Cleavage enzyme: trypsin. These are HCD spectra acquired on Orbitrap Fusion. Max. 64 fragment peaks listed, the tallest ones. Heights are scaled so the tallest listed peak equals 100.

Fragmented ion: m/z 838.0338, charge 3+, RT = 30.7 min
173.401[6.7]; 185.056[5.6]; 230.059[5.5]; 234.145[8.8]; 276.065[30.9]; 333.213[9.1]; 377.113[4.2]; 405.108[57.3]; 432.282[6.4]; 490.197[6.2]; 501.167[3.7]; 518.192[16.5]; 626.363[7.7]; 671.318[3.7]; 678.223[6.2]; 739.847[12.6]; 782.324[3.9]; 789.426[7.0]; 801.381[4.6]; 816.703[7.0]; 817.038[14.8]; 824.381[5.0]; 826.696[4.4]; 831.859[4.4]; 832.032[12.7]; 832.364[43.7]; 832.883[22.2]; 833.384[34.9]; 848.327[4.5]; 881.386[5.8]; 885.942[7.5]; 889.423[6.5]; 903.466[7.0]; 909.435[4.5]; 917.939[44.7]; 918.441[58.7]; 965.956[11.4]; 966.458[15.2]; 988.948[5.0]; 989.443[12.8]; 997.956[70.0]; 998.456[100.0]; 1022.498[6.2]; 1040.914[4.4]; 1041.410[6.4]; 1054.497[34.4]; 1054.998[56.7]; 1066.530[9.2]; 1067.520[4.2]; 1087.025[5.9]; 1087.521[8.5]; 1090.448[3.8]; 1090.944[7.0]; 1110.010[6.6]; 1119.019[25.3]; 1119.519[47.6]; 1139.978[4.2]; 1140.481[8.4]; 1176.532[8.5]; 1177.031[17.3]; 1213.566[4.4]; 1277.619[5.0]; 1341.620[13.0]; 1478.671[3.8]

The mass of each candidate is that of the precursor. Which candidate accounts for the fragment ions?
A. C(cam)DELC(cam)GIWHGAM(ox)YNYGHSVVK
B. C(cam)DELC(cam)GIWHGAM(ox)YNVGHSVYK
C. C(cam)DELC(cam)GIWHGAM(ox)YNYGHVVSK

C, which is C(cam)DELC(cam)GIWHGAM(ox)YNYGHVVSK.

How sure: 99%
Peaks accounted for: y2+ (234.15), y3+ (333.21), y4+ (432.28), y6+ (626.36), y7+ (789.43), y8+ (903.47), y9+ (1066.53), y10+ (1213.57), y12+ (1341.62), y12++ (671.32), y13++ (739.85), y14++ (832.88), y15++ (889.42), y16++ (917.94), y17++ (997.96), y18++ (1054.50), y19++ (1119.02), y20++ (1176.53), b2+ (276.07), b3+ (405.11), b4+ (518.19), b5+ (678.22), b7+ (848.33), b17++ (1040.91), b18++ (1090.45), b19++ (1139.98), y14-NH3++ (824.38), y16-CH4SO++ (885.94), y16-NH3++ (909.44), y17-CH4SO++ (965.96), y17-H2O++ (988.95), y17-NH3++ (989.44), y18-CH4SO++ (1022.50), y19-CH4SO++ (1087.03), y19-H2O++ (1110.01), a3+ (377.11), a4+ (490.20), precursor-CH4SO+++ (816.70), precursor-H2O+++ (832.03), precursor-NH3+++ (832.36), precursor-CH4SO+++ 13C (817.04), y14++ 13C (833.38), y16++ 13C (918.44), y17-CH4SO++ 13C (966.46), y17++ 13C (998.46), b17++ 13C (1041.41), y18++ 13C (1055.00), y19-CH4SO++ 13C (1087.52), b18++ 13C (1090.94), y19++ 13C (1119.52), b19++ 13C (1140.48), y20++ 13C (1177.03)